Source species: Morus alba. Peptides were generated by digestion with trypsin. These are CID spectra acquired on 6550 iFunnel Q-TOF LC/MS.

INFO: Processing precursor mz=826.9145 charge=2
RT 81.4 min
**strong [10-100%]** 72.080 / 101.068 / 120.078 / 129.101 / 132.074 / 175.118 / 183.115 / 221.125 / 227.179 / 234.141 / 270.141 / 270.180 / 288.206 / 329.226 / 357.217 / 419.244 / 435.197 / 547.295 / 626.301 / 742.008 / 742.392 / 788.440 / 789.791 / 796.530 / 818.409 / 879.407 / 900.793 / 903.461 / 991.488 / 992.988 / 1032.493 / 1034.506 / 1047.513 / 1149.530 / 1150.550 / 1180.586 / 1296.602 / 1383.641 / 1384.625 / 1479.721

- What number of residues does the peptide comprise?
  A total of 14 residues.

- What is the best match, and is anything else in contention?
  1) LGVSFDMDQIQMIR (confidence 0.99)

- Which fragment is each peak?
  72.080 = immonium V, 120.078 = immonium F, 175.118 = y1, 270.180 = b3, 288.206 = y2, 357.217 = b4, 419.244 = y3, 547.295 = y4, 788.440 = y6, 818.409 = p-NH3^2+, 903.461 = y7, 1034.506 = y8, 1149.530 = y9, 1296.602 = y10, 1383.641 = y11

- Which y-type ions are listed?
  y1, y2, y3, y4, y6, y7, y8, y9, y10 and y11.

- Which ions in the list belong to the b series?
  b3 and b4.

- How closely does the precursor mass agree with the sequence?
  Referenced to the computed m/z of 826.9104, the error is +5.0 ppm.

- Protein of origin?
  4-hydroxy-tetrahydrodipicolinate reductase (L484_016953, W9QQT4, Morus notabilis), residues 234 to 247.